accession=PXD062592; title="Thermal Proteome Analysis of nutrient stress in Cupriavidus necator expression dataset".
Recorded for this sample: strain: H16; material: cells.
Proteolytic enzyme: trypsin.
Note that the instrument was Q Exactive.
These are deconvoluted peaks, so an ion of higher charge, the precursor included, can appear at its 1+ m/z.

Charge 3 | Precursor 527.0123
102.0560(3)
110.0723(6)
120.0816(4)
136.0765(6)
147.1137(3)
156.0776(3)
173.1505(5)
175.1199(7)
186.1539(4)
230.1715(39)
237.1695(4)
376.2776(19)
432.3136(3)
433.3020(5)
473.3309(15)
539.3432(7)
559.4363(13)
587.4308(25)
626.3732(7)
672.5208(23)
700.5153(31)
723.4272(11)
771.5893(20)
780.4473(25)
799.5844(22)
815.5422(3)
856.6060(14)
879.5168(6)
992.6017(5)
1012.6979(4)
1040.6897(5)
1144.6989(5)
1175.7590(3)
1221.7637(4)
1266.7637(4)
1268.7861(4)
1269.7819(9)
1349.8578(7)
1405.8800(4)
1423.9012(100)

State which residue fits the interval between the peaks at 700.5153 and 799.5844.
The match is valine (V): gap 99.0691, residue mass 99.0684.

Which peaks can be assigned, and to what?
Imm-Y	136.0765
cleaved tag	230.1715
y1	376.2776
y2	539.3432
a1	559.4363
b1	587.4308
y3	626.3732
a2	672.5208
b2	700.5153
y4	723.4272
a3	771.5893
y5	780.4473
b3	799.5844
b4	856.6060
y6	879.5168
y7	992.6017
a6	1012.6979
b6	1040.6897

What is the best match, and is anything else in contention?
[TMT6plex]-K[TMT6plex]LVGPSYK[TMT6plex] [99%]

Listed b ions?
b1, b2, b3, b4 and b6.

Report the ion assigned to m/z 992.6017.
m/z 992.6017 = y7; the last 7 residues (LVGPSYK), charge 1+.